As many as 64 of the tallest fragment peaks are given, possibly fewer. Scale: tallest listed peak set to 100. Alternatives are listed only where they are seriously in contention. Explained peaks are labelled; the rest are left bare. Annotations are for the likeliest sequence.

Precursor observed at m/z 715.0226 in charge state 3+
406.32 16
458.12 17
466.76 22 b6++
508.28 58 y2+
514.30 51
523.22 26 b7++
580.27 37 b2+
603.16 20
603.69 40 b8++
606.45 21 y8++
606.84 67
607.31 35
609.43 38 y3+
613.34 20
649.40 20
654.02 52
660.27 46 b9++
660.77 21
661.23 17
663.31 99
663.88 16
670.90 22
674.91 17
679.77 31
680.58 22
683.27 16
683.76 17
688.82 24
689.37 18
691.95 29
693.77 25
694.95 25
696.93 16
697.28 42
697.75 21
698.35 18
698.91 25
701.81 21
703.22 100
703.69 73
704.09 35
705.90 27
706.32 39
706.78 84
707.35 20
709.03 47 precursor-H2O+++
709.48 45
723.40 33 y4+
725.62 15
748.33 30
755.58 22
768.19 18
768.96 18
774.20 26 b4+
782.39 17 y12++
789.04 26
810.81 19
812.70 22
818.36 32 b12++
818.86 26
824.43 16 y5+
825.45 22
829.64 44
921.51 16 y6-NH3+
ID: [+304.2071]-C[+57.0215]N[+0.9840]GHASLC[+57.0215]NTNTGK[+304.2071] (98%)
Theoretical neutral mass: 2142.0443 Da; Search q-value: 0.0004; Precursor neutral mass: 2142.046 Da

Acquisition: Material from Macaca mulatta was analysed. Sample details: run type: fraction series; material: seminal fluid; mixed conditions: pre-THC, moderate THC, heavy THC and post-discontinuation samples plus pooled reference. Enzymatic digestion was performed using trypsin. Instrument | Orbitrap Fusion. Fragment m/z values are accurate only to about 0.5.